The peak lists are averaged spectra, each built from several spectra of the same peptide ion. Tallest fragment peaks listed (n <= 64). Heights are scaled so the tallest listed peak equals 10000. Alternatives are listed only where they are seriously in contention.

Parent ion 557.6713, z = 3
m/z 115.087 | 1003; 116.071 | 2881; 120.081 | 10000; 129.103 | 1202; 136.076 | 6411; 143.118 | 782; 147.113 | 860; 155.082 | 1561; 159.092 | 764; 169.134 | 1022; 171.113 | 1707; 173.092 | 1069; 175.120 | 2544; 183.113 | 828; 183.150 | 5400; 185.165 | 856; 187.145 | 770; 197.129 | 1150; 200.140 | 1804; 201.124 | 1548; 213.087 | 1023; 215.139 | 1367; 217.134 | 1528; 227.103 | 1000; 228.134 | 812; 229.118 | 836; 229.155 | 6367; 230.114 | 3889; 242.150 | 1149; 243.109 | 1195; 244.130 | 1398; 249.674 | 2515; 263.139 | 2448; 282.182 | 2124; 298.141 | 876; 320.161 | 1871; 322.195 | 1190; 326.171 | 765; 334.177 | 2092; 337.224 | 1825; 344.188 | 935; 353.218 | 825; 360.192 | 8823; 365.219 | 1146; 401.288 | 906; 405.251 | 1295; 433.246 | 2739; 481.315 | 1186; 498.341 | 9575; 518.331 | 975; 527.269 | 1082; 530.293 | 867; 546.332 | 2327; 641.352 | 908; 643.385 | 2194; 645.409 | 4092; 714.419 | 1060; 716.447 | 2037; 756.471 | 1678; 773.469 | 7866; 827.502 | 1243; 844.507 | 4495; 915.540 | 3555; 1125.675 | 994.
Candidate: LGYVIPLAAGAFPLIR, probability 99%
Formula: C82H131N19O18
Fragment matches: 175.120 = y(1) | 401.288 = y(3) | 498.341 = y(4) | 249.674 = y(4)^2 | 645.409 = y(5) | 716.447 = y(6) | 773.469 = y(7) | 844.507 = y(8) | 915.540 = y(9) | 1125.675 = y(11) | 171.113 = b(2) | 334.177 = b(3) | 433.246 = b(4) | 546.332 = b(5) | 643.385 = b(6) | 756.471 = b(7) | 827.502 = b(8) | 481.315 = y(4)-NH3 | 143.118 = a(2) | 405.251 = a(4) | 518.331 = a(5) | 263.139 = int YV | 282.182 = int PLA | 320.161 = int GYV | 353.218 = int PLAA | 120.081 = imm(F) | 136.076 = imm(Y)

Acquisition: The sample under study is from Escherichia coli. Fragmentation used: HCD.